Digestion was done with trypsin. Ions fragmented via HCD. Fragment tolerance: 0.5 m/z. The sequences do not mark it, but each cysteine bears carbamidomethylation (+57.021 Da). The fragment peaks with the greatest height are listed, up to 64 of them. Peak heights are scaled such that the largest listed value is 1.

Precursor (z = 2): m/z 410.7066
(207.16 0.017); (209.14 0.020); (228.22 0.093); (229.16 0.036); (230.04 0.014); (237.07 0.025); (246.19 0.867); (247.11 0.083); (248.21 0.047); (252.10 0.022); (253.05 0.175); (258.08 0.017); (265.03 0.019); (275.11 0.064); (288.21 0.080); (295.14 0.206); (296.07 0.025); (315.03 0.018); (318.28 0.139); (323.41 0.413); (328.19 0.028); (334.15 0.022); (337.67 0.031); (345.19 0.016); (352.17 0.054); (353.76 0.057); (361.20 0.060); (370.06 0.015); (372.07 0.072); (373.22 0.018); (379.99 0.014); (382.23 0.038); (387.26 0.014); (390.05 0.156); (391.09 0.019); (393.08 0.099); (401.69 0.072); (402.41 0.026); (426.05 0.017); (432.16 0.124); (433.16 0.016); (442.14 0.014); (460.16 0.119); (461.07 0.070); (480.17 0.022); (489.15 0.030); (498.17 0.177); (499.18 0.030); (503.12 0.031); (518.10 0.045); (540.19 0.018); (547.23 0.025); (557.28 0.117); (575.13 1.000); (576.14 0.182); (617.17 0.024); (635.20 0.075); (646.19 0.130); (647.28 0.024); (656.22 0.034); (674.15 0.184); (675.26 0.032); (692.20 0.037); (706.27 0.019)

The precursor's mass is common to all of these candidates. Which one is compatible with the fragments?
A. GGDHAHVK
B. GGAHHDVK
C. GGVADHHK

Final answer: B, GGAHHDVK. Tally of matched b and y ions: 10 for A, 14 for B and 5 for C.

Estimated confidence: almost certain
Peak assignments: 575.13 (b6); 246.19 (y2); 674.15 (b7); 576.14 (b6 13C); 498.17 (y4); 318.28 (y5^2+); 432.16 (a5); 460.16 (b5); 557.28 (b6-18); 228.22 (y2-18); 288.21 (b6^2+); 635.20 (y5); 361.20 (y3); 656.22 (b7-18); 675.26 (b7 13C); 499.18 (y4 13C); 617.17 (y5-18); 480.17 (y4-18)